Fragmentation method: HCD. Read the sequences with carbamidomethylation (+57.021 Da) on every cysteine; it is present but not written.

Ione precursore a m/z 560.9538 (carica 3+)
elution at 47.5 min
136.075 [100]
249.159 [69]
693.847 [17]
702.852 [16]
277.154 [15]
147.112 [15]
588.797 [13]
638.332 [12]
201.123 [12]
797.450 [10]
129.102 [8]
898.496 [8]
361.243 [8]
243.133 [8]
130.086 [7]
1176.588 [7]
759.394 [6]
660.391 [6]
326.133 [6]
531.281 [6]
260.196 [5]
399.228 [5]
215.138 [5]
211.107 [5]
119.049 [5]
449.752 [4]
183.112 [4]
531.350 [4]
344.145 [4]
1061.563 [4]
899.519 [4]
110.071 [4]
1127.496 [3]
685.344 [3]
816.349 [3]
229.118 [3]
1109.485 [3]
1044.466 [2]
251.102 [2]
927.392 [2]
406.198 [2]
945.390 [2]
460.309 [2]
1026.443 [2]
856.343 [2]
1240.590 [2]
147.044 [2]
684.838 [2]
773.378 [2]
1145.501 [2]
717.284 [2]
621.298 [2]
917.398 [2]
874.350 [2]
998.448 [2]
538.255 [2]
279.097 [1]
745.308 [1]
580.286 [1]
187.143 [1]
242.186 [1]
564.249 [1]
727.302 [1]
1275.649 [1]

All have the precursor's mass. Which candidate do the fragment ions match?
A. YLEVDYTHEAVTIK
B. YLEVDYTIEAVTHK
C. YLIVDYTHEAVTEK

YLEVDYTHEAVTIK, choice A. Number of matched b and y ions: 20 for A, 15 for B and 4 for C.

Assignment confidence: very high, 99%
Fragment ions: immonium Y (136.075) | a2 (249.159) | y12-H2O²⁺ (693.847) | y12²⁺ (702.852) | b2 (277.154) | y1 (147.112) | y10²⁺ (588.797) | y11²⁺ (638.332) | int(VT) (201.123) | y7 (797.450) | y1-H2O (129.102) | y8 (898.496) | y3 (361.243) | int(LE) (243.133) | y1-NH3 (130.086) | y10 (1176.588) | y13²⁺ (759.394) | y6 (660.391) | int(EVD-H2O) (326.133) | y9²⁺ (531.281) | y2 (260.196) | y7²⁺ (399.228) | int(TI) (215.138) | int(EV-H2O) (211.107) | y8²⁺ (449.752) | int(VT-H2O) (183.112) | y5 (531.350) | int(EVD) (344.145) | y9 (1061.563) | immonium H (110.071) | int(EV) (229.118) | int(DY-CO) (251.102) | b3 (406.198) | y4 (460.309) | int(DY) (279.097) | y10-NH3²⁺ (580.286) | int(TI-CO) (187.143) | y2-H2O (242.186) | y11 (1275.649)